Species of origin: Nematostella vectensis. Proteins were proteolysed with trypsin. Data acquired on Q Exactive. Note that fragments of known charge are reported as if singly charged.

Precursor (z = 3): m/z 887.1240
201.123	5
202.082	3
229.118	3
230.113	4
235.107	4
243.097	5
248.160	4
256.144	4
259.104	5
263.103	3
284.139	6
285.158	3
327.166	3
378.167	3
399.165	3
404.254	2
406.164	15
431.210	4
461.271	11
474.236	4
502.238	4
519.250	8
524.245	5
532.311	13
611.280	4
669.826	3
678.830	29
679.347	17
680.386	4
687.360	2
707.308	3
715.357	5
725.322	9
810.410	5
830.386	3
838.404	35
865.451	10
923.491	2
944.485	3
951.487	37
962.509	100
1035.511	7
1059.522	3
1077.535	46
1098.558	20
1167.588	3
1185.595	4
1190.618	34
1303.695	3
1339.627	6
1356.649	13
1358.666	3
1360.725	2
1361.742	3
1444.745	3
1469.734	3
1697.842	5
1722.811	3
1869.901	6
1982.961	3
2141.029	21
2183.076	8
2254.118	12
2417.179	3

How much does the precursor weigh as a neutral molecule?
2658.350 Da = 3 × (m/z − 1.00728).

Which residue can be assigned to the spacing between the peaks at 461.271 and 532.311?
The distance between the peaks is 71.040, which fits the residue mass of alanine (A), 71.037.

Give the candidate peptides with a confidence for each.
DISAHSNIIFSNGLLDPWFAGGVTK (confidence 0.99)

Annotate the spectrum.
201.123 (a2+) | 202.082 (SN internal) | 229.118 (b2+) | 235.107 (FS internal) | 248.160 (y2+) | 256.144 (PW-CO internal) | 259.104 (SNG internal) | 284.139 (PW internal) | 285.158 (NGL internal) | 399.165 (DPW internal) | 404.254 (y4+) | 431.210 (PWF internal) | 461.271 (y5+) | 524.245 (b5+) | 532.311 (y6+) | 611.280 (b6+) | 669.826 (b13-H2O++) | 678.830 (b13++) | 707.308 (b7-H2O+) | 725.322 (b7+) | 810.410 (a8+) | 838.404 (b8+) | 865.451 (y8+) | 923.491 (a9+) | 951.487 (b9+) | 962.509 (y9+) | 1059.522 (y10-H2O+) | 1077.535 (y10+) | 1098.558 (b10+) | 1167.588 (b11-H2O+) | 1185.595 (b11+) | 1190.618 (y11+) | 1303.695 (y12+) | 1339.627 (b13-NH3+) | 1356.649 (b13+) | 1360.725 (y13+) | 1469.734 (b14+) | 1697.842 (b16+)